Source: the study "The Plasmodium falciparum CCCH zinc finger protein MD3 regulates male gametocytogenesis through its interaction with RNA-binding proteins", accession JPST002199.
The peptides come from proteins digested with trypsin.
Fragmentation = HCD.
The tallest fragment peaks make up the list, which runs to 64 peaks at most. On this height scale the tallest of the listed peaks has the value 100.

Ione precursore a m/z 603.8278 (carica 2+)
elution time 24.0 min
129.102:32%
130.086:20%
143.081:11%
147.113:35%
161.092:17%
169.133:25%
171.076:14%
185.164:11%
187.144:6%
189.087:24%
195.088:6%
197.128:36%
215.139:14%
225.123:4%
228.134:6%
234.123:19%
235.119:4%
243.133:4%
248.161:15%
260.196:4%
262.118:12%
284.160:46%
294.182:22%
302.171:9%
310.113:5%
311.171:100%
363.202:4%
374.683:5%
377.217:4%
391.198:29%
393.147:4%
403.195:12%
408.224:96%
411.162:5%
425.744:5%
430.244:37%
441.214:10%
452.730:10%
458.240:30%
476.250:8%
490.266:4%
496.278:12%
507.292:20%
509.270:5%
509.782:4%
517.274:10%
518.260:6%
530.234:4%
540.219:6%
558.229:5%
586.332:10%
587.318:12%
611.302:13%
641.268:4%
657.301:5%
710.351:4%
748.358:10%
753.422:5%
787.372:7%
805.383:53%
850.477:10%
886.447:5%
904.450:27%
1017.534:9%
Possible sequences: {"ELNPHLNELK": 0.90}
Formula: C53H87N15O17
Theoretical neutral mass: 1205.6404 Da
Intensity explained: 14%
Residues whose order the peaks leave open: E1-L2, H5-E8
Peak identities: 129.102 [y1-H2O], 130.086 [y1-NH3], 147.113 [y1], 215.139 [a2], 225.123 [b2-H2O], 243.133 [b2], 260.196 [y2], 377.217 [y6++], 425.744 [y7++], 753.422 [y6], 850.477 [y7]